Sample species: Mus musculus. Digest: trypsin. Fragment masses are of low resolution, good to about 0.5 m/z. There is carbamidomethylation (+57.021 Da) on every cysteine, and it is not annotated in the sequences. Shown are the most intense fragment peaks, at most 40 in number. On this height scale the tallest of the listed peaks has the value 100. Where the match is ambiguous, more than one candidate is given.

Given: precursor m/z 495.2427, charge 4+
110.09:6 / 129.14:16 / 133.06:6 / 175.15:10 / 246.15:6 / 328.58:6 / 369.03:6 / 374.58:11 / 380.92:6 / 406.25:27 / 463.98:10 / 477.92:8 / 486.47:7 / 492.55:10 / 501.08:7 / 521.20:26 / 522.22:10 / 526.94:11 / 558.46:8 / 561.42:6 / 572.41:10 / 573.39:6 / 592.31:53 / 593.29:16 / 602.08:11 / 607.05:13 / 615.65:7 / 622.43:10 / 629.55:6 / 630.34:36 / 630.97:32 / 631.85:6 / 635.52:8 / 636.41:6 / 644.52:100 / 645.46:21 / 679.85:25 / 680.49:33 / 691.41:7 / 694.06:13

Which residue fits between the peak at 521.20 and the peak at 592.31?
A residue mass of 71.04, that of alanine (A), matches the observed gap of 71.11.

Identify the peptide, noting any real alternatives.
* RKYRPPQGCSGVADCAR - 0.99

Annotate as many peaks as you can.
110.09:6 ? / 129.14:16 a1 / 133.06:6 ? / 175.15:10 y1 / 246.15:6 y2 / 328.58:6 ? / 369.03:6 ? / 374.58:11 ? / 380.92:6 ? / 406.25:27 y3 / 463.98:10 b7 2+ / 477.92:8 ? / 486.47:7 ? / 492.55:10 b8 2+ / 501.08:7 ? / 521.20:26 y4 / 522.22:10 y4 13C / 526.94:11 y10 2+ / 558.46:8 ? / 561.42:6 ? / 572.41:10 b9 2+ / 573.39:6 ? / 592.31:53 y5 / 593.29:16 y5 13C / 602.08:11 b16 3+ or y16-H2O 3+ / 607.05:13 b10-H2O 2+ / 615.65:7 ? / 622.43:10 ? / 629.55:6 ? / 630.34:36 y12-H2O 2+ / 630.97:32 ? / 631.85:6 ? / 635.52:8 b11-H2O 2+ / 636.41:6 ? / 644.52:100 b11 2+ / 645.46:21 ? / 679.85:25 ? / 680.49:33 ? / 691.41:7 y6 / 694.06:13 b12 2+

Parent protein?
Pre-B-cell leukemia transcription factor-interacting protein 1 (Pbxip1, Q3TVI8), residues 576 to 592.

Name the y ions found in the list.
y1, y2, y3, y4, y5, y6 and y10.

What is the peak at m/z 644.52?
The identity of the m/z 644.52 peak is b11 2+: the first 11 residues (RKYRPPQGCSG), charge 2+.